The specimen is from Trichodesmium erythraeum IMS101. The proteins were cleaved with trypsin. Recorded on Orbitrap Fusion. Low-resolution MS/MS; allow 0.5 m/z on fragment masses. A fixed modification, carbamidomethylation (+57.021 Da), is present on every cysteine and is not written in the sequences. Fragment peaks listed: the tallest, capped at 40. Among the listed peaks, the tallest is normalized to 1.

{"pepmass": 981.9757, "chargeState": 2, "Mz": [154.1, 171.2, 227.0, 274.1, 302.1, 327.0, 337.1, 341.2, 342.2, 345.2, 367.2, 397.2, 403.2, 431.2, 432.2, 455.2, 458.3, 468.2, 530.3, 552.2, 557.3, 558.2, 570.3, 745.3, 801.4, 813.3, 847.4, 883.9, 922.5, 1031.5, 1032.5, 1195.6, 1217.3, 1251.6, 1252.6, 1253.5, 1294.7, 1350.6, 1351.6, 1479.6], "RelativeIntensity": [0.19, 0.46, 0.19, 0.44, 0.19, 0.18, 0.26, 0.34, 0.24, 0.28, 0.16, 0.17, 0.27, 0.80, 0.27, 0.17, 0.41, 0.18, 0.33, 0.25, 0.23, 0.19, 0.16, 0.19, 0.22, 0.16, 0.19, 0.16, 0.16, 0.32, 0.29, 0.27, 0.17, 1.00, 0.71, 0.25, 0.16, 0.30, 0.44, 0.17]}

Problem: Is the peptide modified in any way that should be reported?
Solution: Yes, as follows: cyclisation to pyroglutamate on the N-terminus.

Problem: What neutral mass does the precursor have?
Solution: That works out to 1961.937 Da: (m/z − 1.00728) × 2.

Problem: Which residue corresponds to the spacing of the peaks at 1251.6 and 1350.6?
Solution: The two peaks differ by 99.0; this matches valine (V), residue mass 99.1.

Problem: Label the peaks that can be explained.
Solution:
337.1	b4
345.2	y3
458.3	y4
557.3	y5
801.4	y7
1031.5	y9
1251.6	y11
1252.6	y11 isotope
1350.6	y12
1479.6	y13

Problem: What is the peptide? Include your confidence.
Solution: (pyro)-QAPGFEVGYTEEDVILGR
Certainty: 99%
Also possible: none close